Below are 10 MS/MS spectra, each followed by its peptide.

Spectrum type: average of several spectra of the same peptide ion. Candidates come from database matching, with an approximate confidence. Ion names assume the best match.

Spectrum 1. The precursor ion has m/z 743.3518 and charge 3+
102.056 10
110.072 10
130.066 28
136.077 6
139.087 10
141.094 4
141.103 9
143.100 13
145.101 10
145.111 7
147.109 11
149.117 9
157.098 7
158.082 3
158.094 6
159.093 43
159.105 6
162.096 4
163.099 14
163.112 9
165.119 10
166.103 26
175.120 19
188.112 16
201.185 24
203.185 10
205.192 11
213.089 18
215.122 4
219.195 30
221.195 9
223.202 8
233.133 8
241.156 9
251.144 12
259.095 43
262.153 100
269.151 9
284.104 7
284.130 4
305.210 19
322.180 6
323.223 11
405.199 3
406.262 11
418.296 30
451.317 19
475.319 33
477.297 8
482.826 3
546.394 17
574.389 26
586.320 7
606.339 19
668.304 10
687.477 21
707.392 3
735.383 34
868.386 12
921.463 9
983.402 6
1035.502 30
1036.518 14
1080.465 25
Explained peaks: [(175.120, "y(1)"), (262.153, "y(2)"), (668.304, "y(6)"), (868.386, "y(8)"), (983.402, "y(9)"), (1080.465, "y(10)"), (406.262, "b(1)"), (477.297, "b(2)"), (606.339, "b(3)"), (735.383, "b(4)"), (921.463, "b(5)"), (1035.502, "b(6)"), (158.094, "y(1)-NH3"), (707.392, "a(4)"), (284.130, "PDA internal"), (102.056, "imm. E"), (136.077, "imm. Y"), (159.093, "imm. W"), (305.210, "intact tag"), (1036.518, "b(6)+i")]
Top hit: [iTRAQ8plex]-TAEEWNIPDAEGYAN[Deamidated]SR
Confidence: confident, 99%
Mods: an iTRAQ 8-plex tag on the N-terminus and deamidation on N15; Chemical formula: C89[13C]7H142N25[15N]O35; Intensity explained: 40%; Backbone bonds with an ion: 12 of 16; Protein: Anaerobic ribonucleoside-triphosphate reductase (nrdD, P28903); Protein's organism: Escherichia coli

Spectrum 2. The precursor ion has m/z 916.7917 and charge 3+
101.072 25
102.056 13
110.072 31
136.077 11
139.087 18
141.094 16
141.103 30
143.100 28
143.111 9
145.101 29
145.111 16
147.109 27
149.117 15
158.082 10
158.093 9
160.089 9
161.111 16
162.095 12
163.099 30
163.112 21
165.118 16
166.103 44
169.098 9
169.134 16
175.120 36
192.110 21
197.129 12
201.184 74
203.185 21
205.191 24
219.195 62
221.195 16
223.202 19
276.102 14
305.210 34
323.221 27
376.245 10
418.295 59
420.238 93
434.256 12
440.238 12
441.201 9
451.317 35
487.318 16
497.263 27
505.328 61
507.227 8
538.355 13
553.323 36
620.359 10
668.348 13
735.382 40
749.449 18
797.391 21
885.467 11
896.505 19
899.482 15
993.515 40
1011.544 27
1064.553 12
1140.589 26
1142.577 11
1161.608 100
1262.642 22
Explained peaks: [(175.120, "y(1)"), (440.238, "y(4)"), (553.323, "y(5)"), (668.348, "y(6)"), (797.391, "y(7)"), (993.515, "y(9)"), (497.263, "y(9)^2"), (1064.553, "y(10)"), (1161.608, "y(11)"), (1262.642, "y(12)"), (418.295, "b(1)"), (505.328, "b(2)"), (749.449, "b(4)"), (896.505, "b(5)"), (1011.544, "b(6)"), (1140.589, "b(7)"), (158.093, "y(1)-NH3"), (487.318, "b(2)-H2O"), (441.201, "PVED internal"), (507.227, "PFFD internal"), (101.072, "imm. Q"), (102.056, "imm. E"), (110.072, "imm. H"), (305.210, "intact tag")]
Top hit: [iTRAQ8plex]-LSPFFDEM[Oxidation]QATPAPVEDIHGAR
Confidence: confident, 99%
Mods: an iTRAQ 8-plex tag on the N-terminus and oxidation on M8; Chemical formula: C115[13C]7H186N31[15N]O38S; Intensity explained: 42%; Backbone bonds with an ion: 15 of 21; Protein: Aconitate hydratase A (acnA, P25516); Protein's organism: Escherichia coli

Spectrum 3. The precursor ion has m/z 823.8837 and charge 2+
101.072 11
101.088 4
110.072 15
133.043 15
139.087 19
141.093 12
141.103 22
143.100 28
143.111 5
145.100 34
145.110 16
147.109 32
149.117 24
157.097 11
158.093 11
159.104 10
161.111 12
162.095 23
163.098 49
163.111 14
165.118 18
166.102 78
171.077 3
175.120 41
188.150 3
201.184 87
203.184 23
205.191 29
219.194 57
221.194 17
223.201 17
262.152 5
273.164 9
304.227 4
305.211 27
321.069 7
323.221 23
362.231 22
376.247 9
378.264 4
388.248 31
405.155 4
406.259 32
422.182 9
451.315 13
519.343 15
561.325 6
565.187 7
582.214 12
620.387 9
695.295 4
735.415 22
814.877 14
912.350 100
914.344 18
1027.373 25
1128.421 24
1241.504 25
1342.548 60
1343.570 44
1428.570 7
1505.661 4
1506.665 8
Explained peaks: [(175.120, "y(1)"), (262.152, "y(2)"), (422.182, "y(3)"), (582.214, "y(4)"), (695.295, "y(5)"), (912.350, "y(7)"), (1027.373, "y(8)"), (1128.421, "y(9)"), (1241.504, "y(10)"), (406.259, "b(1)"), (519.343, "b(2)"), (620.387, "b(3)"), (735.415, "b(4)"), (158.093, "y(1)-NH3"), (405.155, "y(3)-NH3"), (565.187, "y(4)-NH3"), (378.264, "a(1)"), (814.877, "p-H2O^2"), (133.043, "imm. C(cam)"), (305.211, "intact tag")]
Top hit: [iTRAQ8plex]-TLTN[Deamidated]GC[Carbamidomethyl]IC[Carbamidomethyl]C[Carbamidomethyl]SR
Confidence: confident, 99%
Mods: an iTRAQ 8-plex tag on the N-terminus, deamidation on N4, carbamidomethylation on C6, carbamidomethylation on C8 and carbamidomethylation on C9; Chemical formula: C57[13C]7H111N20[15N]O23S3; Intensity explained: 30%; Backbone bonds with an ion: 9 of 10; Protein: Zinc chaperone YjiA (yjiA, P24203); Protein's organism: Escherichia coli

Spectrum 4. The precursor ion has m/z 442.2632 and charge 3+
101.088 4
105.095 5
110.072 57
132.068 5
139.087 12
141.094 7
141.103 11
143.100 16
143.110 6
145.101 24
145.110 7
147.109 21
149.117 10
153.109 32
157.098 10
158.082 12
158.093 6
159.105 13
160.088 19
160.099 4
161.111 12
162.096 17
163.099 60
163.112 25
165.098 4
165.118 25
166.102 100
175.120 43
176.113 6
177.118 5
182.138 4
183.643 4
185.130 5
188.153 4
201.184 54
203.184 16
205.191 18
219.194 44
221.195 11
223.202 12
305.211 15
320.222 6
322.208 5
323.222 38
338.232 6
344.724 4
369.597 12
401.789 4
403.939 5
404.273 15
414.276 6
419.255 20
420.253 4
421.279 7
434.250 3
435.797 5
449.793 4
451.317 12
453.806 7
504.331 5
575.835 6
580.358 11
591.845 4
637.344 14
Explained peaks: [(175.120, "y(1)"), (637.344, "y(5)"), (419.255, "b(1)"), (344.724, "b(3)^2"), (449.793, "b(5)^2"), (575.835, "b(7)^2"), (158.093, "y(1)-NH3"), (110.072, "imm. H"), (305.211, "intact tag"), (420.253, "b(1)+i")]
Top hit: [iTRAQ8plex]-NIRPLHDR
Confidence: confident, 99%
Mods: an iTRAQ 8-plex tag on the N-terminus; Chemical formula: C50[13C]7H97N20[15N]O15; Intensity explained: 18%; Backbone bonds with an ion: 4 of 7; Protein: Co-chaperonin GroES (groES, P0A6F9); Protein's organism: Escherichia coli

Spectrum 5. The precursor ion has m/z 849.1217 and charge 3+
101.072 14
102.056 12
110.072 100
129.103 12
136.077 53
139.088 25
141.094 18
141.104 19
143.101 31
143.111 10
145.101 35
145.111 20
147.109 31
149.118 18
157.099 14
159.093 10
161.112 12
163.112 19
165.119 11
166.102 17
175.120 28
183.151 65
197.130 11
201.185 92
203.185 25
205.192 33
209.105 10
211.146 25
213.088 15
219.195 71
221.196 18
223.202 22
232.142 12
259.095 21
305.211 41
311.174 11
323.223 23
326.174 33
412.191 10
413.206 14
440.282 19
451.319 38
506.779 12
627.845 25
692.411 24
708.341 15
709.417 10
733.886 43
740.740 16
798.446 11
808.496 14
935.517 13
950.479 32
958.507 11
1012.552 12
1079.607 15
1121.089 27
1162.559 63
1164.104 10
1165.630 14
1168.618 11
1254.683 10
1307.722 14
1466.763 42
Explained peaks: [(175.120, "y(1)"), (232.142, "y(2)"), (708.341, "y(6)"), (950.479, "y(8)"), (1162.559, "y(10)"), (958.507, "y(14)^2"), (692.411, "b(7)^2"), (798.446, "b(9)^2"), (101.072, "imm. Q"), (102.056, "imm. E"), (136.077, "imm. Y"), (305.211, "intact tag")]
Top hit: [iTRAQ8plex]-PLDSYAK[iTRAQ8plex]PDIEANYQGR
Confidence: probable, 90%
Mods: an iTRAQ 8-plex tag on the N-terminus and an iTRAQ 8-plex tag on K7; Chemical formula: C99[13C]14H177N29[15N]2O35; Intensity explained: 20%; Backbone bonds with an ion: 6 of 16; Protein: Outer membrane protein Slp (slp, P37194); Protein's organism: Escherichia coli

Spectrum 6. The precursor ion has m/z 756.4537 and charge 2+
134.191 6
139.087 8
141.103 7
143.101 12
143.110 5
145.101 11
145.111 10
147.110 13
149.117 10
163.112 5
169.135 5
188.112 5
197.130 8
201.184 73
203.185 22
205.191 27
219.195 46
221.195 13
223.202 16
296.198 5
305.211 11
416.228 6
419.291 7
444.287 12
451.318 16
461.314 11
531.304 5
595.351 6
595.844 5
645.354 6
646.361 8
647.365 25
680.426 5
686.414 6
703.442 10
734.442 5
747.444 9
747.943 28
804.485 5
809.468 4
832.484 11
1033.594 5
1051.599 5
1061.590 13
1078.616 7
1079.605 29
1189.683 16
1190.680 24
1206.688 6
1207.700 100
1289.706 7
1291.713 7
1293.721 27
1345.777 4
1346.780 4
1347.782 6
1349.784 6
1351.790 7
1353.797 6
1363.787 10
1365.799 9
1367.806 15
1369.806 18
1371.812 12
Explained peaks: [(451.318, "y(1)"), (680.426, "y(3)"), (809.468, "y(4)"), (1051.599, "y(6)"), (461.314, "b(1)"), (703.442, "b(3)"), (832.484, "b(4)"), (1061.590, "b(6)"), (531.304, "b(6)^2"), (1033.594, "y(6)-H2O"), (686.414, "b(3)-NH3"), (804.485, "a(4)"), (747.444, "p-H2O^2"), (747.943, "p-NH3^2"), (305.211, "intact tag")]
Top hit: [iTRAQ8plex]-RIEETQK[iTRAQ8plex]
Confidence: confident, 98%
Mods: an iTRAQ 8-plex tag on the N-terminus and an iTRAQ 8-plex tag on K7; Chemical formula: C51[13C]14H114N18[15N]2O20; Intensity explained: 17%; Backbone bonds with an ion: 4 of 6; Protein: Nucleoid-associated protein YbaB (ybaB, P0A8B5); Protein's organism: Escherichia coli

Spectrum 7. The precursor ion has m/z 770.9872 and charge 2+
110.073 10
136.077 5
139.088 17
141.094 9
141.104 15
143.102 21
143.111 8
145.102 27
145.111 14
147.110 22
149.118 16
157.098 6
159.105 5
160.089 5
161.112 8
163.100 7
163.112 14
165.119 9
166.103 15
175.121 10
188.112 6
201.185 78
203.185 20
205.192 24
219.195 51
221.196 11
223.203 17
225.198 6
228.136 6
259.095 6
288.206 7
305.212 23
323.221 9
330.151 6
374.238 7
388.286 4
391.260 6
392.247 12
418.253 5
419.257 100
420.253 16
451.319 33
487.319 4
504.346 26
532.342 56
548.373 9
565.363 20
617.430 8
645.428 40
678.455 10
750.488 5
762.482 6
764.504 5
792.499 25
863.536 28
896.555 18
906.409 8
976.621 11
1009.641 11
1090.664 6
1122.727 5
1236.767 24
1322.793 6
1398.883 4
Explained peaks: [(451.319, "y(1)"), (565.363, "y(2)"), (678.455, "y(3)"), (896.555, "y(5)"), (1009.641, "y(6)"), (1122.727, "y(7)"), (419.257, "b(1)"), (532.342, "b(2)"), (645.428, "b(3)"), (792.499, "b(4)"), (863.536, "b(5)"), (976.621, "b(6)"), (1090.664, "b(7)"), (391.260, "a(1)"), (504.346, "a(2)"), (617.430, "a(3)"), (764.504, "a(4)"), (762.482, "p-NH3^2"), (305.212, "intact tag"), (420.253, "b(1)+i")]
Top hit: [iTRAQ8plex]-NIIFAINK[iTRAQ8plex]
Confidence: confident, 99%
Mods: an iTRAQ 8-plex tag on the N-terminus and an iTRAQ 8-plex tag on K8; Chemical formula: C58[13C]14H121N17[15N]2O17; Intensity explained: 44%; Backbone bonds with an ion: 7 of 7; Protein: Maltodextrin phosphorylase (malP, P00490); Protein's organism: Escherichia coli

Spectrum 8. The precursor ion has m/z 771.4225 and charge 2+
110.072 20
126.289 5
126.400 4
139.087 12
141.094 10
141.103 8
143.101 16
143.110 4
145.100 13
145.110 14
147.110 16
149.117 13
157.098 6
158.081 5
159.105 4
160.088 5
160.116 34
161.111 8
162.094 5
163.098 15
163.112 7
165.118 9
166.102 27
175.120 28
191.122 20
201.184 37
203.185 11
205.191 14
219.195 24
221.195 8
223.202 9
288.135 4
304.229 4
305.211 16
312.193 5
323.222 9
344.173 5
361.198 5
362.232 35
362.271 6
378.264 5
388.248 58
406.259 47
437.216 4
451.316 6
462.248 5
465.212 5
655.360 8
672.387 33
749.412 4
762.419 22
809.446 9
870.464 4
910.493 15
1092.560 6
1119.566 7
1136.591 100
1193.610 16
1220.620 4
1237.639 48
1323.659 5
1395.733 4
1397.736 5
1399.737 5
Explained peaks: [(175.120, "y(1)"), (361.198, "y(2)"), (462.248, "y(3)"), (672.387, "y(5)"), (809.446, "y(6)"), (910.493, "y(7)"), (1136.591, "y(9)"), (406.259, "b(1)"), (870.464, "b(5)"), (344.173, "y(2)-NH3"), (655.360, "y(5)-NH3"), (1119.566, "y(9)-NH3"), (378.264, "a(1)"), (762.419, "p-H2O^2"), (312.193, "PLT internal"), (465.212, "PETH internal"), (110.072, "imm. H"), (305.211, "intact tag")]
Top hit: [iTRAQ8plex]-TPETHPLTWR
Confidence: confident, 99%
Mods: an iTRAQ 8-plex tag on the N-terminus; Chemical formula: C63[13C]7H108N19[15N]O19; Intensity explained: 37%; Backbone bonds with an ion: 7 of 9; Protein: NADH-quinone oxidoreductase subunit F (nuoF, P31979); Protein's organism: Escherichia coli

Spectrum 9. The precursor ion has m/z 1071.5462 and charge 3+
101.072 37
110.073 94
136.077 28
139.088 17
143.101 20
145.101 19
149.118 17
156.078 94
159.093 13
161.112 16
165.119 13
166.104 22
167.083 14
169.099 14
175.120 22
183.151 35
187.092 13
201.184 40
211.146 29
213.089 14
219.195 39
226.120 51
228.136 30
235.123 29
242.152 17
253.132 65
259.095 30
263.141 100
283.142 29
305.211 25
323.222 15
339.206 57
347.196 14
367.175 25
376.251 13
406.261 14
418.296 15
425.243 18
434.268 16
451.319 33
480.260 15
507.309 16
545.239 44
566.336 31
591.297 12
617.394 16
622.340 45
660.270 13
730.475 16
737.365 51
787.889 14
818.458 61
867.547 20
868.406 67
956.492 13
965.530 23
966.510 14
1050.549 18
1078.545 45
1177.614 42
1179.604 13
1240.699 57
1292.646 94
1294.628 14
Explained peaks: [(156.078, "y(1)"), (253.132, "y(2)"), (367.175, "y(3)"), (480.260, "y(4)"), (818.458, "y(7)"), (965.530, "y(8)"), (406.261, "b(1)"), (507.309, "b(2)"), (622.340, "b(3)"), (737.365, "b(4)"), (868.406, "b(5)"), (1078.545, "b(7)"), (1177.614, "b(8)"), (1292.646, "b(9)"), (235.123, "y(2)-H2O"), (591.297, "y(5)-NH3"), (1050.549, "a(7)"), (283.142, "PQG internal"), (339.206, "PLQ internal"), (425.243, "PIVD internal"), (545.239, "PQGFD internal"), (566.336, "PLQIN internal"), (101.072, "imm. Q"), (110.073, "imm. H"), (305.211, "intact tag")]
Top hit: [iTRAQ8plex]-TTN[Deamidated]DMPIVDPQGFDALNLFPLQINPH
Confidence: confident, 99%
Mods: an iTRAQ 8-plex tag on the N-terminus and deamidation on N3; Chemical formula: C138[13C]7H222N35[15N]O44S; Intensity explained: 54%; Backbone bonds with an ion: 14 of 25; Protein: Peptidase E (pepE, P0A7C6); Protein's organism: Escherichia coli

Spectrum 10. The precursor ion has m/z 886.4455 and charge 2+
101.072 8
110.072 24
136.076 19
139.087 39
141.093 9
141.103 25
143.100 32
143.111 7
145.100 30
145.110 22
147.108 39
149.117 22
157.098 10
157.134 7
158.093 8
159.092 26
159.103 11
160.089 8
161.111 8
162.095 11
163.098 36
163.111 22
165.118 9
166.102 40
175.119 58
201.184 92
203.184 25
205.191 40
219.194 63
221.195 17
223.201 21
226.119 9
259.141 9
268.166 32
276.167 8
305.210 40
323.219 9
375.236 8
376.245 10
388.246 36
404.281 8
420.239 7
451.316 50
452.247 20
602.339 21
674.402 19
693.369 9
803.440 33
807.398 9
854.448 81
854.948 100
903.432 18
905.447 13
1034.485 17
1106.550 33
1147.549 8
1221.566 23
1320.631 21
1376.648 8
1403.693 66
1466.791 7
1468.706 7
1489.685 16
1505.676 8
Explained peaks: [(175.119, "y(1)"), (276.167, "y(2)"), (375.236, "y(3)"), (674.402, "y(5)"), (803.440, "y(6)"), (1106.550, "y(9)"), (1221.566, "y(10)"), (1320.631, "y(11)"), (452.247, "b(1)"), (158.093, "y(1)-NH3"), (259.141, "y(2)-NH3"), (602.339, "b(3)-CH4SO"), (905.447, "b(6)-CH4SO"), (1034.485, "b(7)-CH4SO"), (854.448, "p-CH4SO^2"), (159.092, "imm. W"), (305.210, "intact tag"), (854.948, "p-CH4SO^2+i")]
Top hit: [iTRAQ8plex]-M[Oxidation]VDTSDEWIVTR
Confidence: confident, 99%
Mods: an iTRAQ 8-plex tag on the N-terminus and oxidation on M1; Chemical formula: C69[13C]7H122N19[15N]O26S; Intensity explained: 35%; Backbone bonds with an ion: 8 of 11; Protein: Beta-ketoacyl-[acyl-carrier-protein] synthase III (fabH, P0A6R0); Protein's organism: Escherichia coli

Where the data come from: In terms of species, the sample is from Escherichia coli. The fragments were produced by HCD.